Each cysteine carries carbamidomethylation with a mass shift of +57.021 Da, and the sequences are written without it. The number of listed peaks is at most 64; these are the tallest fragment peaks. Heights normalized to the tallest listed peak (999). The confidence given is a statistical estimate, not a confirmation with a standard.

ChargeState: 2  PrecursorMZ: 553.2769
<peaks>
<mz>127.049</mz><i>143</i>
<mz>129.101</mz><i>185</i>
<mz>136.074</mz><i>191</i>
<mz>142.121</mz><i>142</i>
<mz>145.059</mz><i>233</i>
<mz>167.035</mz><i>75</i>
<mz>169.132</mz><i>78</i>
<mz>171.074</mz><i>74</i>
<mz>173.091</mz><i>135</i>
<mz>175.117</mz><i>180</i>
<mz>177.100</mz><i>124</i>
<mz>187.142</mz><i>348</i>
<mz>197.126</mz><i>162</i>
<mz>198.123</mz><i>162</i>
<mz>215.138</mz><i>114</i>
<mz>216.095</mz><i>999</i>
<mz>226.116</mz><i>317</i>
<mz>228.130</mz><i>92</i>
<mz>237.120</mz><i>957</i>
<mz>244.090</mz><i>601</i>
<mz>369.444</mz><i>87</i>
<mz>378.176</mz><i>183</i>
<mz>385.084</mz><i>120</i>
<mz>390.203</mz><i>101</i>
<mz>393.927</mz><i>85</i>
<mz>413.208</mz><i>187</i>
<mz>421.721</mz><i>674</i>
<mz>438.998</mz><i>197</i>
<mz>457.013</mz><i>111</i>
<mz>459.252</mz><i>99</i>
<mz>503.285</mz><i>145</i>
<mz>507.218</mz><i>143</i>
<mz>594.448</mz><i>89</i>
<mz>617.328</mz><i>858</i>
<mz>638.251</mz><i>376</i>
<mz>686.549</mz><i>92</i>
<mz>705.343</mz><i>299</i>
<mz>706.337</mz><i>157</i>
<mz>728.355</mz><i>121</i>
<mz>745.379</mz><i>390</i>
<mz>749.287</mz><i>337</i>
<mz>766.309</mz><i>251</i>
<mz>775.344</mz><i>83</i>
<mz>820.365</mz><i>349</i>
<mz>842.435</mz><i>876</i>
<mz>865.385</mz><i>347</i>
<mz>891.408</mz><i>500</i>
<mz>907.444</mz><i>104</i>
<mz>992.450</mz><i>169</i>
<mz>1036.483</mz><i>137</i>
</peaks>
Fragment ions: 175.117 = y1, 187.142 = a2, 197.126 = b2-H2O, 215.138 = b2, 390.203 = y3, 503.285 = y4, 705.343 = y6, 820.365 = y7, 891.408 = y8, 992.450 = y9
Sequence: LTADSDISQR
Match probability: 99%
Modified residues: none; Molecular formula: C44H76N14O19; Precursor mass error: -1.7 ppm; Bond coverage: 7 of 9; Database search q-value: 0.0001; Protein match: UBP1-associated protein 2C (UBA2C, Q9LKA4); Protein positions: 66-75; Residues the ladder does not order: S5-D6, S8-Q9

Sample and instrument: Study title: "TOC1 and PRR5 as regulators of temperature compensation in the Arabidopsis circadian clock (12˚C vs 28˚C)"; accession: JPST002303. Species: Arabidopsis thaliana. The protease used was trypsin. The peptide ions were fragmented by HCD; the mass spectrometer was Orbitrap Exploris 480.